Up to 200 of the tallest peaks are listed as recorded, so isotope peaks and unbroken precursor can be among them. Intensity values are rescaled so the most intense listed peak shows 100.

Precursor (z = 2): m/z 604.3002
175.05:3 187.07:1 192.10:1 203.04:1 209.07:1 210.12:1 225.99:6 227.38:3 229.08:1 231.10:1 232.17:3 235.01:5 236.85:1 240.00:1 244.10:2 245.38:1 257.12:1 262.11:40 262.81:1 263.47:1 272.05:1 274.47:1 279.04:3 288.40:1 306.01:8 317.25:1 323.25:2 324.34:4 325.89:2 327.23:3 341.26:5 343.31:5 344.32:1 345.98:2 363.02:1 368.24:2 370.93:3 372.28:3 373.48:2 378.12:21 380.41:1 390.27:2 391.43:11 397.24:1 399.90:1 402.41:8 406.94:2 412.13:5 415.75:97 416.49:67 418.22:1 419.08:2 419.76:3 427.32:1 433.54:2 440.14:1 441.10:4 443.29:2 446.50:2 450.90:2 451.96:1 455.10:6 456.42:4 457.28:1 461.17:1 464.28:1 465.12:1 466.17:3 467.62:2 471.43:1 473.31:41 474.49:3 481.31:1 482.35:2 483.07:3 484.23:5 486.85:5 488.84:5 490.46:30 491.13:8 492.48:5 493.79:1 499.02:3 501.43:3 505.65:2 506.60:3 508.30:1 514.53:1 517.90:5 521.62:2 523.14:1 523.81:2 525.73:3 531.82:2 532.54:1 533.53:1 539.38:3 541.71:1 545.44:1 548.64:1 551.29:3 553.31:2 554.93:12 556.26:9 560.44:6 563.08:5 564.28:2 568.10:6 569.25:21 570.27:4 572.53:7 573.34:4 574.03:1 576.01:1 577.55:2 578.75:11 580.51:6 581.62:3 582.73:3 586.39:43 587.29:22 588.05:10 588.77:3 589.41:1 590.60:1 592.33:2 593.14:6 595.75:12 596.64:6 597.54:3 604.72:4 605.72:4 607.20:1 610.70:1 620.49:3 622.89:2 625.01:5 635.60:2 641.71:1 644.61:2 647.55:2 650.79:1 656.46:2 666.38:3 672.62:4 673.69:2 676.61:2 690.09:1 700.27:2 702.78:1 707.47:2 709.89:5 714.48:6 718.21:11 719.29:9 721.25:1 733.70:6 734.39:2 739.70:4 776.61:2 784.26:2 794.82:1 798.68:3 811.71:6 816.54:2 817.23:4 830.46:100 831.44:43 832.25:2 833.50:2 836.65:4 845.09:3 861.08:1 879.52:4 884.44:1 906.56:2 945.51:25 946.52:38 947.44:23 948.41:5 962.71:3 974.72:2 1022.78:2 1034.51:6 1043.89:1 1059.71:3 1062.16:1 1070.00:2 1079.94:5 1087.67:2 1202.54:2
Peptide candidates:
  VYDPKDVESR (very strong)
Molecular formula: C52H82N14O19 | Precursor error: -1.8 ppm | Matched intensity: 48% | Protein match: Valine--tRNA ligase (valS, A0A4P9C404) | Position in protein: 8-17
Marked peaks: 175.05 y1, 262.11 y2, 391.43 y3, 490.46 y4, 830.46 y7, 415.75 y7^2, 945.51 y8, 473.31 y8^2, 554.93 y9^2, 378.12 b3, 718.21 b6, 946.52 b8, 586.39 b5-NH3, 831.44 y7+i, 947.44 b8+i

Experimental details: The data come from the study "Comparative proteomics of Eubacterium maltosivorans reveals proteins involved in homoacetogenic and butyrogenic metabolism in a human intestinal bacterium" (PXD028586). Sample source (organism): Eubacterium maltosivorans. Experimental condition: material: cells; time: late exponential phase. Proteolysis was carried out with trypsin. Instrument and fragmentation method: LTQ Orbitrap, CID. Fragment masses are of low resolution, good to about 0.5 m/z.